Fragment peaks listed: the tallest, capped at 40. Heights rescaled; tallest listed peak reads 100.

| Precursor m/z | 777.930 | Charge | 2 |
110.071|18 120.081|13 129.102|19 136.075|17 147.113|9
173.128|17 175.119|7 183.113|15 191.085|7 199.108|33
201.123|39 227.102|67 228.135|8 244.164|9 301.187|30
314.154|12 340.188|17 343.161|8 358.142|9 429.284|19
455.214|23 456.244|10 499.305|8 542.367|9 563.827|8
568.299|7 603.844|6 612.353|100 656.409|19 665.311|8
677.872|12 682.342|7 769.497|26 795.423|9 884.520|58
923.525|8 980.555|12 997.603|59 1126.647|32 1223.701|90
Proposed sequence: ISMPEIDLNLKGPK
Probability correct: 0.99
Alternative assignments: nothing close
Elemental formula: C69H119N17O21S
Calculated mass: 1553.8487 Da
Intensity explained: 89%
Source protein: AHNAK nucleoprotein (Ahnak, E9Q616)
Location: 4035-4048
Taxon: Mus musculus
Measured neutral mass: 1553.845 Da
Peak annotations:
* 147.11 = y1 +K
* 244.16 = y2 +P
* 301.19 = y3 +G
* 429.28 = y4 +K
* 542.37 = y5 +L
* 656.41 = y6 +N
* 769.50 = y7 +L
* 884.52 = y8 +D
* 997.60 = y9 +I
* 499.31 = y9^2
* 1126.65 = y10 +E
* 563.83 = y10^2
* 1223.70 = y11 +P
* 612.35 = y11^2
* 677.87 = y12^2 +M
* 201.12 = b2 +IS
* 129.10 = y1-H2O
* 603.84 = y11-NH3^2
* 183.11 = b2-H2O
* 314.15 = b3-H2O
* 173.13 = a2
* 199.11 = internal-PE-CO
* 227.10 = internal-PE
* 228.14 = internal-LN
* 340.19 = internal-PEI
* 343.16 = internal-DLN
* 358.14 = internal-MPE
* 455.21 = internal-PEID
* 456.24 = internal-IDLN
* 568.30 = internal-PEIDL
* 682.34 = internal-PEIDLN

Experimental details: Species of origin: Mus musculus. The protein sample was treated with trypsin for digestion. Fragment spectra were generated by HCD and measured on Orbitrap Exploris 480.